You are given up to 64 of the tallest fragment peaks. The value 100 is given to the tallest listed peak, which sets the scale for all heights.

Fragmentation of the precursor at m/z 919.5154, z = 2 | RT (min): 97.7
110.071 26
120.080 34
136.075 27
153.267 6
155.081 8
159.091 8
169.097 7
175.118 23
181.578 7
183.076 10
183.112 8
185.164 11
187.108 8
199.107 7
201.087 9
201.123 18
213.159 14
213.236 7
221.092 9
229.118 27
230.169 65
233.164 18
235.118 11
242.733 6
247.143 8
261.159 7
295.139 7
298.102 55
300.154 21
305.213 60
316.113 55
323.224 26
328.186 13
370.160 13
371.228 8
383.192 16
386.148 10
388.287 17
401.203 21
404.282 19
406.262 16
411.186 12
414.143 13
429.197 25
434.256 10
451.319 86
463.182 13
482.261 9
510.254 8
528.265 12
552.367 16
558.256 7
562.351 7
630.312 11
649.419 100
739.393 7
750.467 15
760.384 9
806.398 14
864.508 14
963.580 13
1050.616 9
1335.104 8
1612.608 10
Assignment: EADLVFISVNTPTK[+304.2071]
Match confidence: 99%
Elemental formula: C77[13C]7H137N17[15N]2O26
Explained intensity: 61%
Source protein: UDP-glucose 6-dehydrogenase (Ugdh, O70475)
Species: Mus musculus
Fragment ions: y1 +K[+304.2071] = 451.319, y2 +T = 552.367, y3 +P = 649.419, y4 +T = 750.467, y5 +N = 864.508, y6 +V = 963.580, y7 +S = 1050.616, b2 +EA = 201.087, b3 +D = 316.113, b4 +L = 429.197, b5 +V = 528.265, b2-H2O = 183.076, b3-H2O = 298.102, b4-H2O = 411.186, b5-H2O = 510.254, a4 = 401.203, internal-SV-H2O = 169.097, internal-IS-H2O = 183.112, internal-LV-CO = 185.164, internal-SV = 187.108, internal-TP = 199.107, internal-IS = 201.123, internal-LV = 213.159, internal-DL = 229.118, internal-FI-CO = 233.164, internal-VF = 247.143, internal-FI = 261.159, internal-ADL = 300.154, internal-DLV = 328.186, imm F = 120.080, cleaved tag = 305.213

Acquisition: The sample was obtained from Mus musculus. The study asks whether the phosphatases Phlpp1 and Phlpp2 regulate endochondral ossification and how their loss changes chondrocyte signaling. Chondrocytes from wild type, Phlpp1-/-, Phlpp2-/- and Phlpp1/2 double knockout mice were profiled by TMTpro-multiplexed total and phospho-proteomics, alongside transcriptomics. Recorded for this sample: material: chondrocytes; extract: total protein (unenriched); fraction: 10. Cleaved with trypsin. The instrument in this experiment was Orbitrap Fusion Lumos.